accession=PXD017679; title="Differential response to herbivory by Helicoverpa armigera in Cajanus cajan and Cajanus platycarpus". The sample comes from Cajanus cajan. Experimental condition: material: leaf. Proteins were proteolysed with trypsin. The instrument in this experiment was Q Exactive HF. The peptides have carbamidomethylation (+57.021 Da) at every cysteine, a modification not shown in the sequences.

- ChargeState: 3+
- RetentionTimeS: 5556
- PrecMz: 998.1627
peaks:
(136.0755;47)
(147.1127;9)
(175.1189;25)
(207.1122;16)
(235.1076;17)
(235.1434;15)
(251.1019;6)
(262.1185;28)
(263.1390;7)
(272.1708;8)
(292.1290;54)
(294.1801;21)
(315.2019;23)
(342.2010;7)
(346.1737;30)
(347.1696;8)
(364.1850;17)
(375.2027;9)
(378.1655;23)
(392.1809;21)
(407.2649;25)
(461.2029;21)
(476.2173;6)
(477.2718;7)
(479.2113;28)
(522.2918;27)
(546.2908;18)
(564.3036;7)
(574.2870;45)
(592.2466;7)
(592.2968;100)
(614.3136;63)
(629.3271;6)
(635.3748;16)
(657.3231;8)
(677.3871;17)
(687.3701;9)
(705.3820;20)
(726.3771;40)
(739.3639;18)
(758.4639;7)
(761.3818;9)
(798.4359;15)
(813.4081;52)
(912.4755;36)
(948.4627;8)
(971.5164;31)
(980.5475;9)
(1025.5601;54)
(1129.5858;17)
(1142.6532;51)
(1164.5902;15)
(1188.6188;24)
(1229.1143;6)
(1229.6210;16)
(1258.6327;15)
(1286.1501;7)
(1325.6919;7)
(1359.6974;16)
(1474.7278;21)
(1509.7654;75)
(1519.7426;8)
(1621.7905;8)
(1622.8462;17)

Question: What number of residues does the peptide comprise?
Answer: The peptide is 26 residues long.

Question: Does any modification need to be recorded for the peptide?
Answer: No, nothing to report.

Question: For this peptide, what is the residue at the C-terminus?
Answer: That is arginine (R).

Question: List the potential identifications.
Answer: YAGMLEYDGELKLPSHYLVSPPEIDR (prob. 0.99)

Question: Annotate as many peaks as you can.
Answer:
1509.7654  y13
292.1290  b3
1025.5601  y9
813.4081  y7
136.0755  Imm-Y
726.3771  y6
912.4755  y8
175.1189  y1
1188.6188  y10
235.1076  b2
1622.8462  y14
1229.6210  y21^2 isotope
207.1122  a2
1164.5902  y20^2
1325.6919  y11
1229.1143  y21^2
629.3271  y5

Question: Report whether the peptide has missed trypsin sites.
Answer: Cleavage was missed after K12, for a total of 1.

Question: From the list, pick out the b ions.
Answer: b2 and b3.

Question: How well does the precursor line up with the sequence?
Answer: Using the theoretical m/z of 998.1635, one obtains an error of -0.8 ppm.

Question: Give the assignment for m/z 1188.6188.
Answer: The ion y10 gives the peak at m/z 1188.6188; it corresponds to the last 10 residues (YLVSPPEIDR), charge 1+.